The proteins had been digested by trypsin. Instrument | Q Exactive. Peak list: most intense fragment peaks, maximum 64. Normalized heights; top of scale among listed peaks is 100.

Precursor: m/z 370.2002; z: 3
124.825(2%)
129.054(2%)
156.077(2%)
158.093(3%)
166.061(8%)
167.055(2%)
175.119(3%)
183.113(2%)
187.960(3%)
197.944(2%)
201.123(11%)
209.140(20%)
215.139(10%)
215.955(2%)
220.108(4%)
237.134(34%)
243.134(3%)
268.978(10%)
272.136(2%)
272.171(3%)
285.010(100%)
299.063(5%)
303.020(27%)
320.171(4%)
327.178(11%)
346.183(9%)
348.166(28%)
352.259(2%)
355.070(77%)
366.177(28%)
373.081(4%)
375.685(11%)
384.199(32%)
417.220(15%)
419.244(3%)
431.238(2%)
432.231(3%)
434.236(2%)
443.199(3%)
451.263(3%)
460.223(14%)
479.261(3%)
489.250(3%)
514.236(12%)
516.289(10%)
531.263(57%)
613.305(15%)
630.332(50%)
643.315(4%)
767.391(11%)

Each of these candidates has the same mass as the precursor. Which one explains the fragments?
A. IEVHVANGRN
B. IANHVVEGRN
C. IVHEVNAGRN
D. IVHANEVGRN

A (IEVHVANGRN).

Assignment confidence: 0.99
Annotated peaks: 215.14 is a2 | 243.13 is b2 | 272.14 is y2-NH3 | 346.18 is y3 | 348.17 is int(EVH-H2O) | 366.18 is int(EVH) | 375.69 is y7-NH3^2 | 384.20 is y7^2 | 443.20 is y4-NH3 | 451.26 is a4 | 460.22 is y4 | 479.26 is b4 | 489.25 is y9-H2O^2 | 514.24 is y5-NH3 | 531.26 is y5 | 613.31 is y6-NH3 | 630.33 is y6 | 767.39 is y7